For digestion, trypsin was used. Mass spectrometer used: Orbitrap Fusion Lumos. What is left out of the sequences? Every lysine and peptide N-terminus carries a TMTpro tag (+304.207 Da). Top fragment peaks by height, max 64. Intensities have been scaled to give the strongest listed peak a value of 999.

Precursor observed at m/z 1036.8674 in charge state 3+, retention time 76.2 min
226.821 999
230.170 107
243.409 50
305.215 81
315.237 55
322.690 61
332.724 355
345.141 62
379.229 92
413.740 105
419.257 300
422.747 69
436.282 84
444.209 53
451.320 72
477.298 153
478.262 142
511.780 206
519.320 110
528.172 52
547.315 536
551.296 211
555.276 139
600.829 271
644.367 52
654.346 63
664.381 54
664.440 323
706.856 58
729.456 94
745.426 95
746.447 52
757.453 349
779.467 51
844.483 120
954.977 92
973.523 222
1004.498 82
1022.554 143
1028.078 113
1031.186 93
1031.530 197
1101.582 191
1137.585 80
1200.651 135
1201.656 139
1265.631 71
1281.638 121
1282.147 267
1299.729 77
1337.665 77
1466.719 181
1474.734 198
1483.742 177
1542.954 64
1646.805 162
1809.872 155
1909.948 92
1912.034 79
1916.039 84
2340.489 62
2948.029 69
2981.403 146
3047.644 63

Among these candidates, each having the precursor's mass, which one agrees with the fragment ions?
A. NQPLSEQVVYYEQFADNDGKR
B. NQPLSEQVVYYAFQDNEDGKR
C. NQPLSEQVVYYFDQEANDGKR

It is B, NQPLSEQVVYYAFQDNEDGKR. Per candidate, the matched b and y ions number 18 for A, 23 for B and 18 for C.

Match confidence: high
Interpreted peaks:
m/z 664.440: y3
m/z 332.724: y3++
m/z 779.467: y4
m/z 1022.554: y6
m/z 511.780: y6++
m/z 1137.585: y7
m/z 1265.631: y8
m/z 706.856: y9++
m/z 1483.742: y10
m/z 1646.805: y11
m/z 1809.872: y12
m/z 954.977: y13++
m/z 1004.498: y14++
m/z 1281.638: y19++
m/z 419.257: b1
m/z 547.315: b2
m/z 644.367: b3
m/z 757.453: b4
m/z 844.483: b5
m/z 973.523: b6
m/z 1101.582: b7
m/z 1200.651: b8
m/z 1299.729: b9
m/z 1466.719: y10-NH3
m/z 519.320: a2
m/z 729.456: a4
m/z 1031.186: prec-NH3+++
m/z 345.141: int(SEQ)
m/z 444.209: int(SEQV)
m/z 555.276: int(PLSEQ)
m/z 654.346: int(PLSEQV)
m/z 305.215: tag ion
m/z 1201.656: b8 isotope
m/z 1282.147: y19++ isotope